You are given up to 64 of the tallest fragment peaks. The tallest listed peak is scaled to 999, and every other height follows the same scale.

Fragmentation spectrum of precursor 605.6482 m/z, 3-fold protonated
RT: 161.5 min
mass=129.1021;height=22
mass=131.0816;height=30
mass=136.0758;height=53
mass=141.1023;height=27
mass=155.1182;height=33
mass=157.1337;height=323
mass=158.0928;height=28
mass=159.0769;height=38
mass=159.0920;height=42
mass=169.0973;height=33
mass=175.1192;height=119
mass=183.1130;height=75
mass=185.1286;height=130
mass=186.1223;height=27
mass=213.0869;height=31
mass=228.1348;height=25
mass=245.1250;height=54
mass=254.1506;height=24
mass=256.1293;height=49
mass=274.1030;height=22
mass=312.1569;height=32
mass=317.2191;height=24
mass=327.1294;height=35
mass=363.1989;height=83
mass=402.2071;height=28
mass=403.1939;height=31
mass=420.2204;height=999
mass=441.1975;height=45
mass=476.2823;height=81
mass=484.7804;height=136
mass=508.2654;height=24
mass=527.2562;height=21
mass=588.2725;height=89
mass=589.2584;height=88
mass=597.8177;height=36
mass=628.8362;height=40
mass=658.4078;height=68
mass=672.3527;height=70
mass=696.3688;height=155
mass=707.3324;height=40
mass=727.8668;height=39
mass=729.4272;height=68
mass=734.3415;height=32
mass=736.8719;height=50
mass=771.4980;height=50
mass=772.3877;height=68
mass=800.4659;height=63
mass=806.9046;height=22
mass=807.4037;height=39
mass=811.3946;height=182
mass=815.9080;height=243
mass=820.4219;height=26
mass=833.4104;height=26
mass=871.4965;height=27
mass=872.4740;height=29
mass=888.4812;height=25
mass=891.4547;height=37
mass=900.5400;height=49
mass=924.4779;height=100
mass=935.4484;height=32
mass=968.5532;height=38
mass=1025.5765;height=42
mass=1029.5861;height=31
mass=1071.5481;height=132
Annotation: {"175.1192": "y1 +R", "363.1989": "y3 +ST", "476.2823": "y4 +L", "696.3688": "y6 +GY", "811.3946": "y7 +D", "924.4779": "y8 +I", "1071.5481": "y9 +F", "628.8362": "y10++ +K(+57.02)", "672.3527": "y11++ +S", "736.8719": "y12++ +E", "772.3877": "y13++ +A", "815.9080": "y14++ +S", "185.1286": "b2 +AL", "891.4547": "b8", "158.0928": "y1-NH3", "727.8668": "y12-H2O++", "806.9046": "y14-H2O++", "254.1506": "b3-H2O", "157.1337": "a2", "131.0816": "internal-SA-CO", "159.0769": "internal-SA", "136.0758": "immonium Y", "807.4037": "y14-H2O++ iso1"}
Assignment: ALSAESK(+57.02)FIDGYLSTR
Chance of being right: 0.90
Close rivals: none
Mods: carbamidomethylation on K7
Molecular formula: C80H127N21O27
Monoisotopic mass: 1813.9210 Da
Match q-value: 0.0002
Order not shown by the fragments: A1-L2, G11-Y12, S14-T15

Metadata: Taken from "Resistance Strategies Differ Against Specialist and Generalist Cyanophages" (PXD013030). Sample details: organism: Synechococcus; treatment: cyanophage infection. The peptides result from digestion with trypsin. Fragment spectra were generated by HCD and measured on Q Exactive.